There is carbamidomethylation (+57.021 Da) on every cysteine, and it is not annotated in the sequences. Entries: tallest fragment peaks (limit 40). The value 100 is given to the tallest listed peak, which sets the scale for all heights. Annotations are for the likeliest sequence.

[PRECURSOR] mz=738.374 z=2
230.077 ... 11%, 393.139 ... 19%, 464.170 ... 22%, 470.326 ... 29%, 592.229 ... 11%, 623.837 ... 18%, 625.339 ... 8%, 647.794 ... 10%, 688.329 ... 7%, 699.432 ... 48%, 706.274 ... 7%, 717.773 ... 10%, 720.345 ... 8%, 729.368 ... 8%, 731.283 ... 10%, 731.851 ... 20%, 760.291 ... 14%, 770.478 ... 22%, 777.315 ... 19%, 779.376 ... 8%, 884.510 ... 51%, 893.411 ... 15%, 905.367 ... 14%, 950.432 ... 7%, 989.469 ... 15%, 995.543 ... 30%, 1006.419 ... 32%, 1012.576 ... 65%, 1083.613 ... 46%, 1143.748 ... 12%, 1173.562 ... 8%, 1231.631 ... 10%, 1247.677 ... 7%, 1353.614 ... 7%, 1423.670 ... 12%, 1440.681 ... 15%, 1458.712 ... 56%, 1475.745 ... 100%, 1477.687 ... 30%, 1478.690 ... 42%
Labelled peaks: 1475.745 (prec), 1012.576 (y(9)), 884.510 (y(8)), 699.432 (y(6)), 1083.613 (y(10)), 1006.419 (b(9)), 995.543 (y(9)-NH3), 470.326 (y(4)), 770.478 (y(7)), 464.170 (b(4)), 777.315 (b(7)), 393.139 (b(3)), 623.837 (y(11)^2), 905.367 (b(8)), 760.291 (b(7)-NH3), 592.229 (b(5)), 230.077 (b(2)), 729.368 (prec-H2O^2), 706.274 (b(6))
Plausible peptides: {"NDYAQNAQTPIIK": 0.99}
Elemental formula: C64H102N18O22 | Theoretical neutral mass: 1474.7416 Da | Observed mass: 1474.733 Da

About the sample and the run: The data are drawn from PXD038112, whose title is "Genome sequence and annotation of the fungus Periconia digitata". Sample source (organism): Periconia digitata. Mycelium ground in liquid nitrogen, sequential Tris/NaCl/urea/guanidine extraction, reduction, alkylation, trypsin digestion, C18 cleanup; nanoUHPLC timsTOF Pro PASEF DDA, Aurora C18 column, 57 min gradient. Conditions of this sample: strain: Y3 (CNCM I-4278); material: mycelium. The digesting enzyme was trypsin. Tandem mass spectra were obtained on timsTOF Pro.